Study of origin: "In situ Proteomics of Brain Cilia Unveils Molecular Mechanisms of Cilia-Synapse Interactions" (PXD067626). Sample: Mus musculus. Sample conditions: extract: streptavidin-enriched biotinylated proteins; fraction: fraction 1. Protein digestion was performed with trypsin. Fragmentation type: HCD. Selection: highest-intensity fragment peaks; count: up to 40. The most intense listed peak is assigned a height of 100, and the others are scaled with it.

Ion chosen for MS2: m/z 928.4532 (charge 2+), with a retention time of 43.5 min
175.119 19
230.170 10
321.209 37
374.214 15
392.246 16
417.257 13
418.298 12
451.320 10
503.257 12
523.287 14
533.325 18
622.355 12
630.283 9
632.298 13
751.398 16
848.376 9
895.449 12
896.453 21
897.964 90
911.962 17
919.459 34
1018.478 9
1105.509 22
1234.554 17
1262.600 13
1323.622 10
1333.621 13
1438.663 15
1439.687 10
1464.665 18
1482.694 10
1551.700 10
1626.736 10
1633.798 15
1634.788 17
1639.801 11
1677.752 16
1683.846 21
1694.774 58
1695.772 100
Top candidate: (+304.21)-SMVESGLSEEEAQR
Chance of being right: 99%
Other contenders: none
Mods: a TMTpro tag on the N-terminus
Chemical formula: C69[13C]7H127N19[15N]2O30S
Precursor error: -1.9 ppm
Share of listed intensity explained: 28%
Cleavages seen: 11 of 13
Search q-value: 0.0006
Source protein: NAD-dependent malic enzyme, mitochondrial (Me2, Q99KE1)
Organism: Mus musculus
Neutral mass: 1854.892 Da
Cleavage: one end was not made by the enzyme
Order not shown by the fragments: S8-E9, A12-Q13
Assignments:
  175.12 y1
  374.21 y3
  392.25 b1
  503.26 y4
  523.29 b2
  622.36 b3
  632.30 y5
  751.40 b4
  848.38 y7
  895.45 b6
  1018.48 y9
  1105.51 y10
  1234.55 y11
  1333.62 y12
  1464.67 y13
  1482.69 b11